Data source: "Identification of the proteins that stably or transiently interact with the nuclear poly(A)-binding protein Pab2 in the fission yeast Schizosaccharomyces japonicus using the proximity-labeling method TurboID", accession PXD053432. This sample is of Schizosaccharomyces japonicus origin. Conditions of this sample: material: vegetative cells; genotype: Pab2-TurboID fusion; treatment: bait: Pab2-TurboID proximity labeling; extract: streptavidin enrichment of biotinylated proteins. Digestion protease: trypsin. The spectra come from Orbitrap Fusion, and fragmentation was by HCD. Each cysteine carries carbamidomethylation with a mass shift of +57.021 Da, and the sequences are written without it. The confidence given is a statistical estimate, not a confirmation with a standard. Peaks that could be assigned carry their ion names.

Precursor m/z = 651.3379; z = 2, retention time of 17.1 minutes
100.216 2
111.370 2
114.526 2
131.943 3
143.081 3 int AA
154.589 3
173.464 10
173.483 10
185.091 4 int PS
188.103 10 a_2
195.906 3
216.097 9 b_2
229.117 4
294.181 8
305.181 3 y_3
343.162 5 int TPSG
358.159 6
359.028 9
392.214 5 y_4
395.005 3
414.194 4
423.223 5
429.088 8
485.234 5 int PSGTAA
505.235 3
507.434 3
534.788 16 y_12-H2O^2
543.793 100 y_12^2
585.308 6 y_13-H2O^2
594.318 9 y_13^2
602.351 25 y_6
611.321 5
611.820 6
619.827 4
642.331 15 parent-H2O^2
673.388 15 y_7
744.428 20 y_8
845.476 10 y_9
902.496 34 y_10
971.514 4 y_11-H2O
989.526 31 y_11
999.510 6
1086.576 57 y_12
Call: NTPSGTAAPISSAK [firm, 99%]
PTMs: none
Monoisotopic mass: 1300.6623 Da
Precursor mass error: -0.8 ppm
Explained intensity: 78%
Bond coverage: 10 of 13
Protein: Nucleosome assembly protein Nap1 (nap1, B6K249)
Position in protein: 23-36
Order not fixed by the main ion series: P9-I10, S12-K14